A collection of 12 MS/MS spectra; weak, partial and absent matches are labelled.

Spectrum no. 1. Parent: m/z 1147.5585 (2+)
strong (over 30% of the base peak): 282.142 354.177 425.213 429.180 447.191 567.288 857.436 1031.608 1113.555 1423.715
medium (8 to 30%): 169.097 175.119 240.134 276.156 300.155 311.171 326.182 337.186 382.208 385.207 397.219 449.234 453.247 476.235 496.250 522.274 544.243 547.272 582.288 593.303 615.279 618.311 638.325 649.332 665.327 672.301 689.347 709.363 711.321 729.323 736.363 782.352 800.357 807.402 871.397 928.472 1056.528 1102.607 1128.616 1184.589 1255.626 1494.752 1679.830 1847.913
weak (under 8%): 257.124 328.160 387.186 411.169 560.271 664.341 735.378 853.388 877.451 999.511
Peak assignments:
m/z 169.097: int. PA
m/z 240.134: int. AAP
m/z 257.124: int. AGGA
m/z 276.156: y2
m/z 311.171: int. AAPA
m/z 354.177: int. PAGGA
m/z 382.208: int. PAAAA
m/z 387.186: y3-18
m/z 425.213: int. PAGGAA
m/z 429.180: b4-18
m/z 447.191: b4
m/z 453.247: int. PAAAAA
m/z 476.235: y4
m/z 544.243: b5
m/z 547.272: y5
m/z 615.279: b6
m/z 618.311: y6
m/z 672.301: b7
m/z 689.347: y7
m/z 729.323: b8
m/z 782.352: b9-18
m/z 800.357: b9
m/z 853.388: b10-18
m/z 857.436: y9
m/z 871.397: b10
m/z 928.472: y10
m/z 999.511: y11
m/z 1056.528: y12
m/z 1113.555: y13
m/z 1184.589: y14
m/z 1255.626: y15
m/z 1423.715: y17
m/z 1494.752: y18
m/z 1679.830: y21
m/z 1847.913: y23
Best match: (fo)-LSSMPAGGAAPAAAGGAAPAAAAAEEK
Confidence in the match: 80%

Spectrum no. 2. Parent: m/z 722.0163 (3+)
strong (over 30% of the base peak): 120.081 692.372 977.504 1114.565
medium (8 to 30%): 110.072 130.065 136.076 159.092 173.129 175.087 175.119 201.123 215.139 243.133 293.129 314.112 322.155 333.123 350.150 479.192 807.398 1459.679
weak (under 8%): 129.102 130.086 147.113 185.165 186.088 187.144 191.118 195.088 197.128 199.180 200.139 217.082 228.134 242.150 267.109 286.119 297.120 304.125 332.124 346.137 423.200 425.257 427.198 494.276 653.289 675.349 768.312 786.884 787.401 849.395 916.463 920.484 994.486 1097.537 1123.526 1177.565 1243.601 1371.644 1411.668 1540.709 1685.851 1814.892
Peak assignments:
m/z 110.072: Imm-H
m/z 120.081: Imm-F
m/z 136.076: Imm-Y
m/z 159.092: Imm-W
m/z 173.129: int. IS-28
m/z 175.119: y1
m/z 195.088: int. HG
m/z 201.123: int. IS
m/z 215.139: int. EI-28
m/z 217.082: int. SE
m/z 243.133: int. EI
m/z 267.109: int. EH
m/z 314.112: int. W(ox)E-18
m/z 322.155: a2
m/z 332.124: int. W(ox)E
m/z 350.150: b2
m/z 423.200: int. HGID
m/z 479.192: b3
m/z 494.276: y4
m/z 675.349: y6-17
m/z 692.372: y6
m/z 786.884: y14^2+
m/z 807.398: y7
m/z 920.484: y8
m/z 977.504: y9
m/z 1097.537: y10-17
m/z 1114.565: y10
m/z 1243.601: y11
m/z 1459.679: y13
m/z 1685.851: y15
m/z 1814.892: y16
Best match: FW(ox)EIISEEHGIDPTGVYR
Confidence in the match: 75%

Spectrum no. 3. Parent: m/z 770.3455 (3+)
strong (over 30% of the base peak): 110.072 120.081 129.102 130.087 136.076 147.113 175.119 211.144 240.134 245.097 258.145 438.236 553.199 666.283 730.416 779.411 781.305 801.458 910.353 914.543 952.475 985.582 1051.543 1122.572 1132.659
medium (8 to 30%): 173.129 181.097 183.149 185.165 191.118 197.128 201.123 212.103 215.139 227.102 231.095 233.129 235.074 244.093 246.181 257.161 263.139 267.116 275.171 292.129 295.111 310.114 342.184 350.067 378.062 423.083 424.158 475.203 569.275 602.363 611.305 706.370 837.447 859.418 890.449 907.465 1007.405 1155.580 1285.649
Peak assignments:
m/z 110.072: Imm-H
m/z 120.081: Imm-F
m/z 129.102: y1-18
m/z 130.087: y1-17
m/z 136.076: Imm-Y
m/z 147.113: y1
m/z 183.149: int. PL-28
m/z 211.144: int. PL
m/z 227.102: int. EP
m/z 244.093: int. NE
m/z 245.097: int. PM(ox)
m/z 257.161: y2-18
m/z 258.145: y2-17
m/z 267.116: int. M(ox)F-28
m/z 275.171: y2
m/z 292.129: int. YQ
m/z 295.111: int. M(ox)F
m/z 310.114: b3
m/z 342.184: int. PLM
m/z 424.158: b4
m/z 438.236: y3
m/z 553.199: b5
m/z 569.275: y4
m/z 666.283: b6
m/z 779.411: y6
m/z 781.305: b7
m/z 890.449: y7-17
m/z 907.465: y7
m/z 910.353: b8
m/z 1007.405: b9
m/z 1155.580: y9
Best match: N(deam)GHNEIDEPM(ox)FTQPLMYQK
Confidence in the match: 95%
PTMs: deamidation on N1 and oxidation on M10; Molecular formula: C100H149N25O34S2; Share of listed intensity explained: 59%

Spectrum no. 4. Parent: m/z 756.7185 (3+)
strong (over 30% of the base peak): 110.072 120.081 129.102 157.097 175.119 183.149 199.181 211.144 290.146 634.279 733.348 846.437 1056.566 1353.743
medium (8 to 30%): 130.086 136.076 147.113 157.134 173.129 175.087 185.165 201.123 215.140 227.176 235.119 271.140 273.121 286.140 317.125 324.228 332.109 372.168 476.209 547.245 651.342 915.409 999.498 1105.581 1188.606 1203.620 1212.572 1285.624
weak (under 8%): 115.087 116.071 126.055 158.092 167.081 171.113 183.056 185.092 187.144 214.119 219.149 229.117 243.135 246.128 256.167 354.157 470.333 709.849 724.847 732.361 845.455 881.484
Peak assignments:
m/z 110.072: Imm-H
m/z 120.081: Imm-F
m/z 129.102: a2
m/z 157.097: b2
m/z 158.092: y1-17
m/z 167.081: int. PS-18
m/z 173.129: int. SL-28
m/z 175.119: y1
m/z 183.149: int. LP-28
m/z 185.092: int. PS
m/z 199.181: int. LI-28
m/z 201.123: int. SL
m/z 211.144: int. LP
m/z 214.119: int. VN
m/z 227.176: int. LI
m/z 235.119: int. HP
m/z 271.140: b3
m/z 273.121: y2-17
m/z 290.146: y2
m/z 317.125: int. NW(ox)
m/z 324.228: int. LPL
m/z 354.157: int. SFH-18
m/z 372.168: int. SFH
m/z 476.209: y4
m/z 547.245: y5
m/z 634.279: y6
m/z 733.348: y7
m/z 846.437: y8
m/z 915.409: b8
m/z 999.498: y18^2+
m/z 1056.566: y10
m/z 1212.572: b11
m/z 1353.743: y13
Best match: GVNW(ox)ASFHPSLPLIVSAADDR
Confidence in the match: 65%
Runners-up: GVNWASFH(ox)PSLPLIVSAADDR, 10%
The site of the modification is ambiguous.

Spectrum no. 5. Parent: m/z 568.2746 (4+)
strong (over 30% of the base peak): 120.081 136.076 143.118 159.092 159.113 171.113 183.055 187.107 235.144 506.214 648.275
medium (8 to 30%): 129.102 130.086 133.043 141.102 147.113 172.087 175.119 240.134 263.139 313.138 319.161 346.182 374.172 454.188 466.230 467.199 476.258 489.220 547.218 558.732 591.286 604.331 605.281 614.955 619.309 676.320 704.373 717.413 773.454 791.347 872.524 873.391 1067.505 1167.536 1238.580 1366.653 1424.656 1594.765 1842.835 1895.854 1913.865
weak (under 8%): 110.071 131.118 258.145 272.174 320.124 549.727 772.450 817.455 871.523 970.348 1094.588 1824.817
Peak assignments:
m/z 120.081: Imm-F
m/z 133.043: Imm-C(cam)
m/z 143.118: a2
m/z 171.113: b2
m/z 175.119: y1
m/z 240.134: b3-18
m/z 258.145: b3
m/z 346.182: y3
m/z 506.214: y4
m/z 605.281: y5
m/z 676.320: y6
m/z 791.347: y7
m/z 873.391: y15^2+
m/z 1366.653: b13
m/z 1594.765: b15
m/z 1824.817: y16-18
m/z 1842.835: y16
m/z 1895.854: y17-18
m/z 1913.865: y17
Best match: AVSVAPSVLFIDEIDAVC(cam)GNR and a calcium ion in place of two protons (+37.947 Da), position not fixed by the fragments
Confidence in the match: 90%
Protein's organism: Spodoptera frugiperda

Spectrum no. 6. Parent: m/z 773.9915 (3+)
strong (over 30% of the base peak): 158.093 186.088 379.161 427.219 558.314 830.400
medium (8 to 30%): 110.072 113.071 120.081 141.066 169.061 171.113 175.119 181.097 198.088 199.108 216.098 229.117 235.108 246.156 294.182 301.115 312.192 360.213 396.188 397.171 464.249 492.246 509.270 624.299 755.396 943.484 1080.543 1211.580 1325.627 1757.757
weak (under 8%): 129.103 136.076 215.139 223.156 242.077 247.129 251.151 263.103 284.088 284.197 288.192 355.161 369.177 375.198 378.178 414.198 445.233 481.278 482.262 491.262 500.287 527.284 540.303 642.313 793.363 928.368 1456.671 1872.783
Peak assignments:
m/z 110.072: Imm-H
m/z 120.081: Imm-F
m/z 158.093: a2
m/z 169.061: b2-17
m/z 175.119: y1
m/z 186.088: b2
m/z 223.156: int. HL-28
m/z 235.108: int. DF-28
m/z 246.156: y2
m/z 251.151: int. HL
m/z 263.103: int. DF
m/z 284.088: b3-17
m/z 301.115: b3
m/z 375.198: y3
m/z 793.363: y13^2+
m/z 830.400: y7
m/z 943.484: y8
m/z 1080.543: y9
m/z 1211.580: y10
m/z 1325.627: y11
m/z 1456.671: y12
m/z 1757.757: y15
m/z 1872.783: y16
Best match: NADFDGDEMNMHLPQTEEAR
Confidence in the match: 99%
PTMs: none; Molecular formula: C94H142N28O37S2; Share of listed intensity explained: 44%

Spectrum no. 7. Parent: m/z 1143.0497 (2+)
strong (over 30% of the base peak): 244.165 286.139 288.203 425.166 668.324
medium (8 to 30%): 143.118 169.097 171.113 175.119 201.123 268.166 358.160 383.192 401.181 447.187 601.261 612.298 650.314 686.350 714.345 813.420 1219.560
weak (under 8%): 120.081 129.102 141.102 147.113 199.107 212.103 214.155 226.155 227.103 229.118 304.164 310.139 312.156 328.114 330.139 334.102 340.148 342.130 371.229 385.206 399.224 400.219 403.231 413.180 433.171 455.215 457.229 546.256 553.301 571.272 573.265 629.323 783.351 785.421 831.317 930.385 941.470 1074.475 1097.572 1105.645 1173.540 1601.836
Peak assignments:
m/z 129.102: y1-18
m/z 143.118: a2
m/z 147.113: y1
m/z 171.113: b2
m/z 226.155: y2-18
m/z 244.165: y2
m/z 268.166: int. PAV
m/z 286.139: b3
m/z 310.139: int. DPP
m/z 328.114: int. PDD
m/z 371.229: a4
m/z 383.192: int. PAVD
m/z 399.224: b4
m/z 425.166: int. DPPD
m/z 433.171: int. VDW(diox)
m/z 447.187: int. DW(diox)I
m/z 546.256: int. VDW(diox)I
m/z 571.272: y5
m/z 601.261: int. PAVDW(diox)
m/z 650.314: y6-18
m/z 668.324: y6
m/z 714.345: int. PAVDW(diox)I
m/z 783.351: y7
m/z 1074.475: y9
m/z 1173.540: y10
Best match: GLDIPAVDW(diox)IVQYDPPDDPK
Confidence in the match: 80%

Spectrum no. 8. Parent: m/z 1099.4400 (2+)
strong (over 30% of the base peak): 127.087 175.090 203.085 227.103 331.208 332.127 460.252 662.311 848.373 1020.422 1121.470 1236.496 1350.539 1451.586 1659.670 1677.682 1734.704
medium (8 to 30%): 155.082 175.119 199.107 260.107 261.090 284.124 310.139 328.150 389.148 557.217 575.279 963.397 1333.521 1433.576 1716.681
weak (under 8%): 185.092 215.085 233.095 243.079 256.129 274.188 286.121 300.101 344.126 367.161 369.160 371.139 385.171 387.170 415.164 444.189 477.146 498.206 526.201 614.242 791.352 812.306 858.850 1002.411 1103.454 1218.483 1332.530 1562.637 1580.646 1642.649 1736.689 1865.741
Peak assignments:
m/z 127.087: int. GP-28
m/z 155.082: int. GP
m/z 175.090: a2
m/z 175.119: y1
m/z 199.107: int. PE-28
m/z 203.085: b2
m/z 227.103: int. PE
m/z 233.095: int. ME-28
m/z 243.079: int. ME-18
m/z 261.090: int. ME
m/z 274.188: y2
m/z 284.124: int. GPE
m/z 286.121: int. MGP
m/z 310.139: int. PET-18
m/z 328.150: int. PET
m/z 331.208: y3
m/z 332.127: b3
m/z 385.171: int. GPET
m/z 415.164: int. EMGP
m/z 460.252: y4
m/z 557.217: int. PETND
m/z 575.279: y5
m/z 662.311: y6
m/z 791.352: y7
m/z 848.373: y8
m/z 858.850: y17-18^2+
m/z 963.397: y9
m/z 1002.411: y10-18
m/z 1020.422: y10
m/z 1103.454: y11-18
m/z 1121.470: y11
m/z 1218.483: y12-18
m/z 1236.496: y12
m/z 1332.530: y13-18
m/z 1333.521: y13-17
m/z 1350.539: y13
m/z 1433.576: y14-18
m/z 1451.586: y14
m/z 1659.670: y16-18
m/z 1677.682: y16
m/z 1716.681: y17-18
m/z 1734.704: y17
m/z 1865.741: y18
Best match: AMEMGPETNDTGDGESDEGVR selected as M+1
Confidence in the match: 99%
PTMs: none; Molecular formula: C84H133N25O40S2; Share of listed intensity explained: 90%

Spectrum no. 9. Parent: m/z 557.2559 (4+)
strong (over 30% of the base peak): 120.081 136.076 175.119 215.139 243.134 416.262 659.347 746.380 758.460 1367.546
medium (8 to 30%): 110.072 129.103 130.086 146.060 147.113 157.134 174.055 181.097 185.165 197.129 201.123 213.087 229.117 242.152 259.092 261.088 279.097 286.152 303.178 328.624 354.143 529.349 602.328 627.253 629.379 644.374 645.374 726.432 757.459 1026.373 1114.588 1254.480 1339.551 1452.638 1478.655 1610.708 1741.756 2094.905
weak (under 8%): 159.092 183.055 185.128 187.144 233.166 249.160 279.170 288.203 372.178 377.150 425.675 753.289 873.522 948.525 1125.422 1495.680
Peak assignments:
m/z 175.119: y1
m/z 215.139: a2
m/z 243.134: b2
m/z 286.152: y2-17
m/z 303.178: y2
m/z 372.178: b3
m/z 416.262: y3
m/z 602.328: y5
m/z 659.347: y6
m/z 746.380: y7
m/z 1026.373: b8
m/z 1339.551: a11
m/z 1367.546: b11
m/z 1478.655: y13-17
m/z 1495.680: y13
m/z 1610.708: y14
m/z 1741.756: y15
m/z 2094.905: y18-18
Best match: IEEIMDQEVQNLSGGELQR plus a calcium ion in place of two protons (+37.947 Da), site not determined
Confidence in the match: 90%

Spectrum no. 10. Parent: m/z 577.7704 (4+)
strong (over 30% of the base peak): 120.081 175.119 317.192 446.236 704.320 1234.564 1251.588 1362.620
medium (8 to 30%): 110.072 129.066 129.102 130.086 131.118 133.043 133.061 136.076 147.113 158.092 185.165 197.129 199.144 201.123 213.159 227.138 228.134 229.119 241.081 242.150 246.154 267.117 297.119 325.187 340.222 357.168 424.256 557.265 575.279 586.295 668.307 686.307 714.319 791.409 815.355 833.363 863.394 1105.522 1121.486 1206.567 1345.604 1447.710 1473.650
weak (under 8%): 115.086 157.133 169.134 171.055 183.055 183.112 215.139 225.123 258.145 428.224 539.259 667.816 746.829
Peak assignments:
m/z 158.092: y1-17
m/z 175.119: y1
m/z 225.123: b2-17
m/z 228.134: int. LN
m/z 242.150: b2
m/z 246.154: y2
m/z 317.192: y3
m/z 428.224: y4-18
m/z 446.236: y4
m/z 557.265: y5-18
m/z 575.279: y5
m/z 686.307: y6-18
m/z 704.320: y6
m/z 815.355: y7-18
m/z 833.363: y7
m/z 863.394: b7
m/z 1105.522: b9
m/z 1206.567: a10
m/z 1234.564: b10
m/z 1345.604: b11-17
m/z 1362.620: b11
Best match: LQLNIQDLEEQLEEEEAAR, carrying a calcium ion in place of two protons (+37.947 Da) at an undetermined site
Confidence in the match: 90%

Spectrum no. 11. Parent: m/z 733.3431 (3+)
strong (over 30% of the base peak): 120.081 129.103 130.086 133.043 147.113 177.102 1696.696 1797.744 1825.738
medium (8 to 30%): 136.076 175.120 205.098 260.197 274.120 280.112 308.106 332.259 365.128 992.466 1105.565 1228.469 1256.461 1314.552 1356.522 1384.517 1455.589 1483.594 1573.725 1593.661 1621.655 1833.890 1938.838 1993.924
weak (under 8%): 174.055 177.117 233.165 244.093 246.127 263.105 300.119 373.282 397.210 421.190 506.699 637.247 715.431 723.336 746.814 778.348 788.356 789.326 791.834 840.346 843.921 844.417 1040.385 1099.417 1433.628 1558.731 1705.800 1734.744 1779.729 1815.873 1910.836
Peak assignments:
m/z 120.081: Imm-F
m/z 129.103: y1-18
m/z 130.086: y1-17
m/z 133.043: Imm-C(cam)
m/z 147.113: y1
m/z 177.102: a2
m/z 205.098: b2
m/z 244.093: int. NE
m/z 260.197: y2
m/z 280.112: int. FC(cam)-28
m/z 308.106: int. FC(cam)
m/z 365.128: b3
m/z 373.282: y3
m/z 421.190: int. C(cam)FI
m/z 715.431: y6
m/z 843.921: y14^2+
m/z 844.417: y14^2+ iso1
m/z 1040.385: b8
m/z 1228.469: a10
m/z 1256.461: b10
m/z 1356.522: a11
m/z 1384.517: b11
m/z 1455.589: a12
m/z 1483.594: b12
m/z 1573.725: y13
m/z 1696.696: b14
m/z 1797.744: a15
m/z 1815.873: y15-18
m/z 1825.738: b15
m/z 1833.890: y15
m/z 1910.836: a16
m/z 1938.838: b16
m/z 1993.924: y16
Best match: GFC(cam)FITFESEQVVNELLK plus a calcium ion in place of two protons (+37.947 Da), site not determined
Confidence in the match: 90%

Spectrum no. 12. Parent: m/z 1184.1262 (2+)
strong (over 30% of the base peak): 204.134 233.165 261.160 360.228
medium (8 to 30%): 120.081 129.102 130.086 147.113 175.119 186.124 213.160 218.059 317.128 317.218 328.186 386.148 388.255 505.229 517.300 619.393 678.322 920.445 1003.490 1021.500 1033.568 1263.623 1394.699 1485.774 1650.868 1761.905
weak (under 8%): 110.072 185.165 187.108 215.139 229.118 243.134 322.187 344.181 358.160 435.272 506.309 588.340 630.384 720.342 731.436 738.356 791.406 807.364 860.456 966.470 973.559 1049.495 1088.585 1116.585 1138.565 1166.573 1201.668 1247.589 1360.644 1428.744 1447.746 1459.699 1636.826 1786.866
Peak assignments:
m/z 110.072: Imm-H
m/z 120.081: Imm-F
m/z 129.102: y1-18
m/z 130.086: y1-17
m/z 147.113: y1
m/z 185.165: int. LV-28
m/z 186.124: y2-18
m/z 187.108: y2-17
m/z 204.134: y2
m/z 213.160: int. LV
m/z 215.139: int. TI
m/z 229.118: int. LD
m/z 233.165: a2
m/z 243.134: int. IE
m/z 261.160: b2
m/z 317.218: y3
m/z 328.186: int. VLD
m/z 344.181: int. IET
m/z 358.160: int. LDE
m/z 360.228: b3
m/z 388.255: y4
m/z 517.300: y5
m/z 588.340: b5
m/z 630.384: y6
m/z 678.322: int. PTNHLD
m/z 731.436: y7
m/z 973.559: y9
m/z 1088.585: y10
m/z 1166.573: b10
m/z 1201.668: y11
m/z 1394.699: b12
m/z 1636.826: b14
m/z 1650.868: y15
m/z 1761.905: y16-18
Best match: FLVLDEPTNHLDIETIEALGK
Confidence in the match: 99%
PTMs: none; Molecular formula: C107H171N25O35; Share of listed intensity explained: 71%

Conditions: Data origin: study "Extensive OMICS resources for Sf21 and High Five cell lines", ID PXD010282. Organisms in this study: Spodoptera frugiperda and Trichoplusia ni. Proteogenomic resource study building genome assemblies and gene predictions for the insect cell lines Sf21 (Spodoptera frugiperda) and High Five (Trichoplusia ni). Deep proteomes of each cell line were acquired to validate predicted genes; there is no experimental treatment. Enzyme used for proteolysis: trypsin. The peak lists were processed by MaxQuant, which moves fragments of known charge to their 1+ m/z.